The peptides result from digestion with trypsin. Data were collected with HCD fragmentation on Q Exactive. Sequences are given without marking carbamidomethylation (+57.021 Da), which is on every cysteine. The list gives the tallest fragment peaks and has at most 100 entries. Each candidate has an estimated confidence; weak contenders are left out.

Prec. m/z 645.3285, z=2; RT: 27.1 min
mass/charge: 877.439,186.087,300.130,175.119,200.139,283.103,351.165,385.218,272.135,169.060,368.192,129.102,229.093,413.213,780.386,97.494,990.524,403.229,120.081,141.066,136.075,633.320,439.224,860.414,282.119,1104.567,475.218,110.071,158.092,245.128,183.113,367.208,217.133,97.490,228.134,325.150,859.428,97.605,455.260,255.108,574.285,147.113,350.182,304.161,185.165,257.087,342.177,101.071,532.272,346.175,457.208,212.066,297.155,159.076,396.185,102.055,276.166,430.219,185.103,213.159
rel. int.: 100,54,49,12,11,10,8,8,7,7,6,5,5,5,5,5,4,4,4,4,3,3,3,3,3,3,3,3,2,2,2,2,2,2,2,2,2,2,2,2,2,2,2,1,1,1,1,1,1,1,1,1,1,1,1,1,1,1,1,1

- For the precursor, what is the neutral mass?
  First m/z − 1.00728, then × 2: 1288.642 Da.

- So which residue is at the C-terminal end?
  Arginine, symbol R.

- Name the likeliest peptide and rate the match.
  ANNIPFTEVER (99%)

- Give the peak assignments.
  Imm-E 102.055
Imm-F 120.081
a2 158.092
b2-NH3 169.060
y1 175.119
b2 186.087
int. NI-CO 200.139
int. PF-CO 217.133
int. NI 228.134
int. NN 229.093
int. PF 245.128
a3 272.135
b3-H2O 282.119
b3-NH3 283.103
b3 300.130
y2 304.161
int. NNI 342.177
int. PFT 346.175
y3-H2O 385.218
b4-NH3 396.185
y3 403.229
b4 413.213
y7-H2O^2 430.219
y7^2 439.224
int. PFTE 475.218
y4 532.272
int. PFTEV 574.285
y5 633.320
y6 780.386
y7-H2O 859.428
y7-NH3 860.414
y7 877.439
y8 990.524
y9 1104.567